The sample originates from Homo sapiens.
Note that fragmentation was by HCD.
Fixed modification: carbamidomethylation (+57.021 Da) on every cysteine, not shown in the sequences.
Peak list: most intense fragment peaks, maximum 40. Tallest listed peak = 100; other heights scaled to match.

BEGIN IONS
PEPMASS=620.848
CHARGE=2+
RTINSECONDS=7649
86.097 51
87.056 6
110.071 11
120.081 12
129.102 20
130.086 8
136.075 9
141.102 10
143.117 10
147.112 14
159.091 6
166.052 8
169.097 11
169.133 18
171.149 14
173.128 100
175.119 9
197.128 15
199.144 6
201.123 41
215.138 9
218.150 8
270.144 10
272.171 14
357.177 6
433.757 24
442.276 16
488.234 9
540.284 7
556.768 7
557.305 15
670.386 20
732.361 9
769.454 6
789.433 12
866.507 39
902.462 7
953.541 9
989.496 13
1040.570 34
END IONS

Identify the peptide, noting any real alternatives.
SISSPVLDAVPR (very strong)

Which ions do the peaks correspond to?
a2: 173.128
imm. L/I: 86.097
b2: 201.123
y8: 866.507
y10: 1040.570
y8 2+: 433.757
y6: 670.386
internal PV-CO: 169.133
y4: 442.276
internal PV: 197.128
y5: 557.305
y2: 272.171
b3-H2O: 270.144
y1: 175.119
y9: 953.541
y7: 769.454
b4-H2O: 357.177

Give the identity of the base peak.
The peak at m/z 173.128 belongs to a2, i.e. the first 2 residues (SI), charge 1+, minus CO.

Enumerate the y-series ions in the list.
y1, y2, y4, y5, y6, y7, y8, y9 and y10.

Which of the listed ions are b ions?
b2.

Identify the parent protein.
Serine/arginine repetitive matrix protein 2 (SRRM2, Q9UQ35), residues 1401 to 1412.